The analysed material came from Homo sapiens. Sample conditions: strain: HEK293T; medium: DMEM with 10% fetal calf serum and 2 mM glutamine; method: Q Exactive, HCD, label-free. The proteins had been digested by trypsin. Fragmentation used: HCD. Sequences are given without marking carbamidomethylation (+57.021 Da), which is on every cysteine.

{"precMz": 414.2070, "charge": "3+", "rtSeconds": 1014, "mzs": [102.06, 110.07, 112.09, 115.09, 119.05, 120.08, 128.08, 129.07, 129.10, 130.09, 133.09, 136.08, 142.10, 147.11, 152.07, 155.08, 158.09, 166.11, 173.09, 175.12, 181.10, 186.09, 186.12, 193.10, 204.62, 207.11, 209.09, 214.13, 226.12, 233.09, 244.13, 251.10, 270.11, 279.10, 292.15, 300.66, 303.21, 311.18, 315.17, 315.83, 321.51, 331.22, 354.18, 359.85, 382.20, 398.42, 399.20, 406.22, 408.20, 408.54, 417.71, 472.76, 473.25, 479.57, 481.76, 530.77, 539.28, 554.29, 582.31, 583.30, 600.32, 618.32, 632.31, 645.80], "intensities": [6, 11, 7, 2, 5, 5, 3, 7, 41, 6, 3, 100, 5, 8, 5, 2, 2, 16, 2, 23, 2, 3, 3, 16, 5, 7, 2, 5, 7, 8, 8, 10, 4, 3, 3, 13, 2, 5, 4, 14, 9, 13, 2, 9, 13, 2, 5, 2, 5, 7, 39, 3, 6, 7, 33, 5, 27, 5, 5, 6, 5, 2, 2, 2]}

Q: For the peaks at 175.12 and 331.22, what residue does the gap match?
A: The separation is 156.10, consistent with arginine (R) at residue mass 156.10.

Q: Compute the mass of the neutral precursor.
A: 1239.599 Da [(m/z − 1.00728) × 3].

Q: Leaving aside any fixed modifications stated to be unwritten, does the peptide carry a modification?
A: No, nothing to report.

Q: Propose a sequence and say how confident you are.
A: YDKAYPGDRR (99%)

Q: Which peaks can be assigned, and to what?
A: 175.12 -> y1, 331.22 -> y2, 166.11 -> y2++, 600.32 -> y5, 300.66 -> y5++, 382.20 -> y6++, 417.71 -> y7++, 481.76 -> y8++, 321.51 -> y8+++, 539.28 -> y9++, 359.85 -> y9+++, 279.10 -> b2, 158.09 -> y1-NH3, 582.31 -> y5-H2O, 583.30 -> y5-NH3, 292.15 -> y5-NH3++, 472.76 -> y8-H2O++, 473.25 -> y8-NH3++, 251.10 -> a2, 408.20 -> parent-H2O+++, 155.08 -> int PG, 244.13 -> int DK, 270.11 -> int PGD, 315.17 -> int DKA, 112.09 -> immonium R-NH3, 136.08 -> immonium Y, 408.54 -> parent-H2O+++ isotope